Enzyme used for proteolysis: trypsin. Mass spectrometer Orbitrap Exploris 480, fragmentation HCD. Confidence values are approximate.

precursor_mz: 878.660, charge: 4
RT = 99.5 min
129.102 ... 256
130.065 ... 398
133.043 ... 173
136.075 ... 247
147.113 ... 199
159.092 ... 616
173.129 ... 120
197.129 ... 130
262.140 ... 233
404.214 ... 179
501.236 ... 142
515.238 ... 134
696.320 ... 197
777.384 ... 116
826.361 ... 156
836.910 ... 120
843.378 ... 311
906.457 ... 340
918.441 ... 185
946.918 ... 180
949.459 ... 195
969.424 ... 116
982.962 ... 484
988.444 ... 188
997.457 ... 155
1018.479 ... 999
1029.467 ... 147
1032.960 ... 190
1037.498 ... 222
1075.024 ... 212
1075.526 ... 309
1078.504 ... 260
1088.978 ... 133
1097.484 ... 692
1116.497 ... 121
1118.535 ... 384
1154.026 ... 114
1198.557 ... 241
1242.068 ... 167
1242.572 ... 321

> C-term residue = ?
Lysine, symbol K.

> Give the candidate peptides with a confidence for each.
VPTSNTEGGWSC[+57.0215]SLAEYIRHNDMPIYEAADK (high)

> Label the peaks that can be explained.
y1-H2O: 129.102
immonium C(cam): 133.043
immonium Y: 136.075
y1: 147.113
immonium W: 159.092
b2: 197.129
y2: 262.140
y4: 404.214
y6: 696.320
b9-NH3: 826.361
y14^2: 836.910
b9: 843.378
y8: 906.457
y15^2: 918.441
y16^2: 982.962
y17^2: 1018.479
b10: 1029.467
y9: 1037.498
y18^2: 1075.024
y18^2 13C: 1075.526
b11: 1116.497
y19^2: 1118.535
y20^2: 1198.557
y21^2: 1242.068
y21^2 13C: 1242.572

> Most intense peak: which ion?
m/z 1018.479 is assigned as y17^2, that is, the last 17 residues (AEYIRHNDMPIYEAADK), charge 2+.